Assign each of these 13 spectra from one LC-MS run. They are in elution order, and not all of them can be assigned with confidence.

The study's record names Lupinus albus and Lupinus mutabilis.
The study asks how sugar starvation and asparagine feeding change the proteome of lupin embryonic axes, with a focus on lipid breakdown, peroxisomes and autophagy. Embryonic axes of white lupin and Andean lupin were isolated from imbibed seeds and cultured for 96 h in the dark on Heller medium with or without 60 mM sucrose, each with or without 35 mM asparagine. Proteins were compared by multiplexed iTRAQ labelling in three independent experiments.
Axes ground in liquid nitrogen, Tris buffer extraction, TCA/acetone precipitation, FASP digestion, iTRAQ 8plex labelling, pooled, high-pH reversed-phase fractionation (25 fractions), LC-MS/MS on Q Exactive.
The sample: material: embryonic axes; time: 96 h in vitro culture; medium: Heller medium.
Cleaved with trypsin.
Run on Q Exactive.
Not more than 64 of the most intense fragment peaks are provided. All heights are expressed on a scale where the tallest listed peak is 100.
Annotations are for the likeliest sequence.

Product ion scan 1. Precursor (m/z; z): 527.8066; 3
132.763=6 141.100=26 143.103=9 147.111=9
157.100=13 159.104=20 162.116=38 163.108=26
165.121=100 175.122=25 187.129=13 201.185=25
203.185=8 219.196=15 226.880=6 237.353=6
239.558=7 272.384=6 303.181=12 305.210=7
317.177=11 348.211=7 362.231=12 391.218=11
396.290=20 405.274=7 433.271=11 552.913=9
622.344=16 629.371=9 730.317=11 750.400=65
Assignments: no ion series assigned
Best candidate: unknown
Neutral mass: 1580.398 Da

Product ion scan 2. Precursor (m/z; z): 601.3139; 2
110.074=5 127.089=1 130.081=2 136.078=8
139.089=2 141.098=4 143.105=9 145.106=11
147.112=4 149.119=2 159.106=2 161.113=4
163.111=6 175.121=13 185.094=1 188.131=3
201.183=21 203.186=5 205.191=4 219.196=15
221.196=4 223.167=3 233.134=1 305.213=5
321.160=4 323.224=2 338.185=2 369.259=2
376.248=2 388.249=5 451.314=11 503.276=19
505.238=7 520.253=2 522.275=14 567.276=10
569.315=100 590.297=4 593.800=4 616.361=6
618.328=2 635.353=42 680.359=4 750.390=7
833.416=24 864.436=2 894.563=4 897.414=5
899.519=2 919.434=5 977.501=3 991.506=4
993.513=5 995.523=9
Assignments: 136.078: Y immonium | 175.121: y1+ | 305.213: intact tag | 321.160: y2-NH3+ | 338.185: y2+ | 503.276: b2-CH4SO+ | 505.238: y4-NH3+ | 522.275: y4+ | 567.276: b2+ | 569.315: parent-CH4SO++ | 616.361: b3-CH4SO+ | 618.328: y5-NH3+ | 635.353: y5+ | 680.359: b3+ | 750.390: y6+ | 864.436: b5+
Best candidate: [+304.2054]-M[+15.9949]DIPSYR
Probability correct: 0.70
Runners-up: something unlisted (0.30)
Neutral mass: 1200.613 Da

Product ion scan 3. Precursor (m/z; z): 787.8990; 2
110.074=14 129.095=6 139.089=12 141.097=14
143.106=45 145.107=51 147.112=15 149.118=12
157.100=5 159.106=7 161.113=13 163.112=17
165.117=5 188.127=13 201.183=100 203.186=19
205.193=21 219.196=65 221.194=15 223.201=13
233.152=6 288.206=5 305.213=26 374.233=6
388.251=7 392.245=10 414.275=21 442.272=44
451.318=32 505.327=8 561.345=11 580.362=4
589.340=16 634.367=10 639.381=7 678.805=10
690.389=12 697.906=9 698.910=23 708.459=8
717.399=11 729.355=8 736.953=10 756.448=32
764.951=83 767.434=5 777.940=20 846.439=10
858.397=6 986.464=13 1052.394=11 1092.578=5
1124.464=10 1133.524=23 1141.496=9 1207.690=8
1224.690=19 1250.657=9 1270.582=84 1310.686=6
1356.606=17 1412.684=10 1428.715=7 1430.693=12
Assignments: no ion series assigned
Best candidate: unidentified
Neutral mass: 1573.783 Da

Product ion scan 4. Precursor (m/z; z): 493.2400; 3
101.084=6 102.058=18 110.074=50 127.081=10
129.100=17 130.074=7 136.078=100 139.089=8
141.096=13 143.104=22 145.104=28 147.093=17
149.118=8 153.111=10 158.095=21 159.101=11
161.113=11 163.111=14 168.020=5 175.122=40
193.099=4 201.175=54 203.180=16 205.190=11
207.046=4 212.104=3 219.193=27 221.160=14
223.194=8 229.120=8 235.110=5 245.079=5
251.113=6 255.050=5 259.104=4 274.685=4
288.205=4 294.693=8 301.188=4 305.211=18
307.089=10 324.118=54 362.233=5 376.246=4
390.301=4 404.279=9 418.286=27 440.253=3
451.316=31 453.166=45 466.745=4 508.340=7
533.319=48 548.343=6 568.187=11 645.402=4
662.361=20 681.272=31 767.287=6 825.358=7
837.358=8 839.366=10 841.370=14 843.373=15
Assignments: no ion series assigned
Best candidate: no peptide assigned
Neutral mass: 1476.698 Da

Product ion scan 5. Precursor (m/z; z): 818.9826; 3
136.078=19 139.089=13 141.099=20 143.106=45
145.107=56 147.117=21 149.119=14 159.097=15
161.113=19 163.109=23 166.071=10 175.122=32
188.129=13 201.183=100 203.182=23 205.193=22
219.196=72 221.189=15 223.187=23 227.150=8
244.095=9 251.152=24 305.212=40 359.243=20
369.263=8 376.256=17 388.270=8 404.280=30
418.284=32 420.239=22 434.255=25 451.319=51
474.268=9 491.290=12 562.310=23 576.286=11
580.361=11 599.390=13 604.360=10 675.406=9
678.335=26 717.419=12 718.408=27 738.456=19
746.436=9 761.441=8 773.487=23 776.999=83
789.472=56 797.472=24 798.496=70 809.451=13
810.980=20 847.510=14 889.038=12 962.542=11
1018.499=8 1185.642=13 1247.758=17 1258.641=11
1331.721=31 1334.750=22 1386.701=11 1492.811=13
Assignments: no ion series assigned
Best candidate: not identified
Neutral mass: 2453.926 Da

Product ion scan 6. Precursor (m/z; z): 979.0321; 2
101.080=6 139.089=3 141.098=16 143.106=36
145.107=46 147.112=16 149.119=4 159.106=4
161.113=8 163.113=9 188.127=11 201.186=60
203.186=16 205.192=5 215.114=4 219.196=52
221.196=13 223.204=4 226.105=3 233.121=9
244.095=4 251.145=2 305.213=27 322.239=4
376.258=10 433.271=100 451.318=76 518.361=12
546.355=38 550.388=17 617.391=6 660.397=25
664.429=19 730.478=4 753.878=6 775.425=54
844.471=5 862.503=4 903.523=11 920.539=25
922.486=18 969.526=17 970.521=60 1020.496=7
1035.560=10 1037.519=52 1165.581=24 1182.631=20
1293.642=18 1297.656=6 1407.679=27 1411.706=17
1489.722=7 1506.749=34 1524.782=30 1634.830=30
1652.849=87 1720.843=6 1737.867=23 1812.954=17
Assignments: no ion series assigned
Best candidate: no peptide assigned
Neutral mass: 1956.050 Da

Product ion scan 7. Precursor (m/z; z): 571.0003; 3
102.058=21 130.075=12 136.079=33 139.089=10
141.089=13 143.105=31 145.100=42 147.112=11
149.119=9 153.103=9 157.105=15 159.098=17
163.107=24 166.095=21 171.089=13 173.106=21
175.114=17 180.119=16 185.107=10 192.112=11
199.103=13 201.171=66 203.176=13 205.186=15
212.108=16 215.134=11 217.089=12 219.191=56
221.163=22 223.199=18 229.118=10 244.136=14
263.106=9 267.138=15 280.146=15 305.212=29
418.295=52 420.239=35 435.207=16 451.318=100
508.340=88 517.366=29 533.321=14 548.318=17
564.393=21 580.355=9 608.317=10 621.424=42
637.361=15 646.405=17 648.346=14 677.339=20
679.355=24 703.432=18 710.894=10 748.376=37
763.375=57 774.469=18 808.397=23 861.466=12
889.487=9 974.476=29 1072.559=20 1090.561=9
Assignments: 305.212: intact tag | 420.239: b1+ | 451.318: y1+ | 533.321: b2+ | 564.393: y2+ | 621.424: y3+ | 646.405: b3+ | 889.487: b5+ | 1072.559: b7-H2O+ | 1090.561: b7+
Best candidate: [+304.2054]-DLINENSGLK[+304.2054]
Probability correct: 0.95
Molecular formula: C60[13C]14H127N19[15N]2O24
Matched intensity: 20%
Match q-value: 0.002
From protein: Putative EEIG1/EHBP1 domain-containing protein (Lalb_Chr23g0270731, A0A6A4NBD1)
Neutral mass: 1709.979 Da

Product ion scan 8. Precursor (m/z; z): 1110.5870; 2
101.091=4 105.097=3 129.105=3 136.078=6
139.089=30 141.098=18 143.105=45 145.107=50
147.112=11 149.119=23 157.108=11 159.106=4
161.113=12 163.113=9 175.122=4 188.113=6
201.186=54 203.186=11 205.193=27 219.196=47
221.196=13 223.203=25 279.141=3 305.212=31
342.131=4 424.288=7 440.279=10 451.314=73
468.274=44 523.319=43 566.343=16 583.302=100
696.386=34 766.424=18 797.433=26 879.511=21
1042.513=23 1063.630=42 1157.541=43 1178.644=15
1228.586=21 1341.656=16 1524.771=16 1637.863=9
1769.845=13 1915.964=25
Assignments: no ion series assigned
Best candidate: unknown
Neutral mass: 2219.159 Da

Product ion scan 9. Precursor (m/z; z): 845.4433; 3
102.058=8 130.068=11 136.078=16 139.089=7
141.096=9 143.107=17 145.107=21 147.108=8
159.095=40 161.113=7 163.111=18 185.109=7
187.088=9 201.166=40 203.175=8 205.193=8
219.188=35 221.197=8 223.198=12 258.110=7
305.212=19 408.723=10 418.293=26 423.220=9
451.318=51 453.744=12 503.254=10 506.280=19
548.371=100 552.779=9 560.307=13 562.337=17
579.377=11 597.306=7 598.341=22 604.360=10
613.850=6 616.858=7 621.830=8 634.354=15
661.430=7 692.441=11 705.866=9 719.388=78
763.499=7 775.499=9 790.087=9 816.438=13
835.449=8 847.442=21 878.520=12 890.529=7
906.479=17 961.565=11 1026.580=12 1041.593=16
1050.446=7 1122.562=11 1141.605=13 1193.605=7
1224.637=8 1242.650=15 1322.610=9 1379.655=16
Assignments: 305.212: intact tag | 418.293: b1+ | 451.318: y1+ | 548.371: y2+ | 604.360: b3+ | 719.388: b4+ | 775.499: y4+ | 816.438: b5+ | 890.529: y5+ | 961.565: y6+
Best candidate: [+304.2054]-IGEDPPVDIWM[+15.9949]ADNLPK[+304.2054]
Probability correct: 0.90
Molecular formula: C100[13C]14H180N26[15N]2O34S
Matched intensity: 32%
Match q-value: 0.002
From protein: Xaa-Pro aminopeptidase (LLUT_LOCUS15497, A0AAV1WZ58)
Neutral mass: 2533.308 Da
Probably mixed in: [+304.2054]-TIDSNASEAEGIYNALEK[+304.2054]/3 at m/z 845.11, with 835.449: b5+ | 878.520: y5+ | 906.479: b6+ | 1041.593: y6+ | 1122.562: b8+ | 1379.655: b11+

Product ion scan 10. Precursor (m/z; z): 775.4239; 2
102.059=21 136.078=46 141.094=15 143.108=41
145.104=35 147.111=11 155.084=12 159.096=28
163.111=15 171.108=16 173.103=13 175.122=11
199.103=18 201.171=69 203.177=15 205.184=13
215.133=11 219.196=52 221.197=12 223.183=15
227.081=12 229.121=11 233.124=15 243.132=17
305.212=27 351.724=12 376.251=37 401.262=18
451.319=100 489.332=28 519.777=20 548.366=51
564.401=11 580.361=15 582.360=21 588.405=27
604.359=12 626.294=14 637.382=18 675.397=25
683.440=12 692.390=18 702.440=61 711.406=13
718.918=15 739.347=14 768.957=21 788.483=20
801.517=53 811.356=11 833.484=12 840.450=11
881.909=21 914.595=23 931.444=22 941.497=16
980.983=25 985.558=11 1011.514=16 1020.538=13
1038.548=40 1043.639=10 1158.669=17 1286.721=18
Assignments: no ion series assigned
Best candidate: unassigned
Neutral mass: 1548.833 Da
Some peaks fit a peptide that may have been co-isolated: [+304.2054]-ALVNVLEDQPTEEMK[+304.2054]/3 at m/z 775.42, with 451.319: y1+ | 489.332: b2+ | 582.360: y2+ | 588.405: b3+ | 702.440: b4+ | 711.406: y3+ | 801.517: b5+ | 914.595: b6+ | 941.497: y5+ | 1038.548: y6+ | 1043.639: b7+ | 1158.669: b8+ | 1286.721: b9+

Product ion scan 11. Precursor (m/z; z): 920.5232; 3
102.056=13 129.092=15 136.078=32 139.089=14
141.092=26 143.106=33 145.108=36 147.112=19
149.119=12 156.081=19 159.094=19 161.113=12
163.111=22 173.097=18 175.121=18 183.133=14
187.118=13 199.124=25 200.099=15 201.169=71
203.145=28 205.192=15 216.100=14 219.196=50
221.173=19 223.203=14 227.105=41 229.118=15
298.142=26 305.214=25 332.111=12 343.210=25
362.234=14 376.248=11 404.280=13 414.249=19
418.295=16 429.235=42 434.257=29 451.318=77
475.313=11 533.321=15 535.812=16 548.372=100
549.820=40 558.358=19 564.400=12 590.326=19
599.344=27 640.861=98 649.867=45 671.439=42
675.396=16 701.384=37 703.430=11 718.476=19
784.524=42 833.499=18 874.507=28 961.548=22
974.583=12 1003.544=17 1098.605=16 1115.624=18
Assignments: 102.056: E immonium | 305.214: intact tag | 332.111: internal-SDE | 362.234: b1+ | 429.235: internal-LLSD | 451.318: y1+ | 548.372: y2+ | 558.358: b3+ | 671.439: b4+ | 718.476: y4+ | 784.524: b5+ | 1115.624: b8+
Best candidate: [+304.2054]-GPVLLSDESQALLNGENGLPK[+304.2054]
Probability correct: 0.90
Molecular formula: C107[13C]14H203N31[15N]2O39
Matched intensity: 26%
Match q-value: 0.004
From protein: Diphosphomevalonate decarboxylase (Lalb_Chr21g0309221, A0A6A5LLT6)
Neutral mass: 2758.548 Da

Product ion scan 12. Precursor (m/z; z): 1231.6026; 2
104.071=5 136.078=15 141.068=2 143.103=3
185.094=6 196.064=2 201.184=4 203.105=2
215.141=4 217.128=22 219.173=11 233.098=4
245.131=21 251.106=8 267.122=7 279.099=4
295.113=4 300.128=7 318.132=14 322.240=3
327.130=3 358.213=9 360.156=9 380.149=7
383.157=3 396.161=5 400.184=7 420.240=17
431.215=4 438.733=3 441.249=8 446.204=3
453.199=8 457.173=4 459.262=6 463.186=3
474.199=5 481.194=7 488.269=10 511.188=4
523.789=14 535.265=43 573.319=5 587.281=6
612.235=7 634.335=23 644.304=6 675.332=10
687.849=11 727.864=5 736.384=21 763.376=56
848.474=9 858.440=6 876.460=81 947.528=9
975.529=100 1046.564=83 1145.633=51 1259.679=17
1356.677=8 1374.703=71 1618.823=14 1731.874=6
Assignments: no ion series assigned
Best candidate: no reliable match
Neutral mass: 2461.191 Da

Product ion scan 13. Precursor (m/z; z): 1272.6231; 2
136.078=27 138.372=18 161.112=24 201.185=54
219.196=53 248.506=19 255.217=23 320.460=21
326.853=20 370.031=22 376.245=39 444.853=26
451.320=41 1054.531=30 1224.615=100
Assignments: no ion series assigned
Best candidate: unidentified
Neutral mass: 2543.232 Da